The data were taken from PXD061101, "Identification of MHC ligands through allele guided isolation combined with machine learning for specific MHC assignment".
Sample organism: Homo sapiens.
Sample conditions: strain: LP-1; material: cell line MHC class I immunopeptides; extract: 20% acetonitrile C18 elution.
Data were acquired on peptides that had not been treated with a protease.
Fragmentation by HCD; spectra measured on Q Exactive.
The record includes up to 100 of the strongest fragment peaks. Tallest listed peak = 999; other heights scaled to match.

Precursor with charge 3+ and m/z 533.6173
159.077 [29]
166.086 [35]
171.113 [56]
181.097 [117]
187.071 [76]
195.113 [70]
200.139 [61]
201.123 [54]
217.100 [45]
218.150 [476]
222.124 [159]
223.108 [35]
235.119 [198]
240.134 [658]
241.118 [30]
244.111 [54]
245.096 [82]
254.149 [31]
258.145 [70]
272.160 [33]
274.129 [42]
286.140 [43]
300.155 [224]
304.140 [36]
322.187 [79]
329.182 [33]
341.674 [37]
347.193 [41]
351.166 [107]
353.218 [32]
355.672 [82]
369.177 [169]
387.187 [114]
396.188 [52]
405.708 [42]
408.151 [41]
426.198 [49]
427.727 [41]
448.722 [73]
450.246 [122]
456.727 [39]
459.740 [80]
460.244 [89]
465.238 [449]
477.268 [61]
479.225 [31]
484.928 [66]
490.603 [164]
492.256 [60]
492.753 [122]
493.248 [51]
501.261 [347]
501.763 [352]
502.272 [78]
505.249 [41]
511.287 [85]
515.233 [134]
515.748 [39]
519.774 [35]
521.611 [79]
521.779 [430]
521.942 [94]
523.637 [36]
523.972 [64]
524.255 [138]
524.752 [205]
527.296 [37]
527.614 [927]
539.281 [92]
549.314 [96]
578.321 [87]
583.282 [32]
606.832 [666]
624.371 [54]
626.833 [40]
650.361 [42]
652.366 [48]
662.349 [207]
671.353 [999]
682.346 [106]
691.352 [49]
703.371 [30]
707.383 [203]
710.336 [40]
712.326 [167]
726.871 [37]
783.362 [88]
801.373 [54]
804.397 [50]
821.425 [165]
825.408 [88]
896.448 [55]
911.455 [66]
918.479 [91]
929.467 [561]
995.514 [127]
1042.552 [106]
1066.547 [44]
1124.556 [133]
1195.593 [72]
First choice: EKEGILPERAEEAK
Estimated confidence: 99%
Modifications: none
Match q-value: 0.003
Protein match: Alpha-endosulfine (ENSA, O43768)
Neutral mass: 1597.830 Da
Ions assigned: 159.077 int(EG-CO), 171.113 int(GI), 187.071 int(EG), 200.139 y(2)-H2O, 201.123 y(2)-NH3, 218.150 y(2), 240.134 b(2)-H2O, 241.118 b(2)-NH3, 258.145 b(2), 300.155 int(EGI), 329.182 y(3)-H2O, 347.193 y(3), 369.177 b(3)-H2O, 387.187 b(3), 426.198 b(4)-H2O, 456.727 y(8)-NH3 2+, 465.238 y(8) 2+, 490.603 y(13) 3+, 521.779 y(9) 2+, 527.614 precursor-H2O 3+, 539.281 b(5)-H2O, 578.321 y(10) 2+, 583.282 int(PERAE), 606.832 y(11) 2+, 626.833 b(11) 2+, 652.366 b(6)-H2O, 662.349 y(12)-H2O 2+, 671.353 y(12) 2+, 682.346 b(12)-H2O 2+, 691.352 b(12) 2+, 703.371 y(6), 712.326 int(PERAEE), 726.871 b(13) 2+, 911.455 y(8)-H2O, 929.467 y(8), 1042.552 y(9)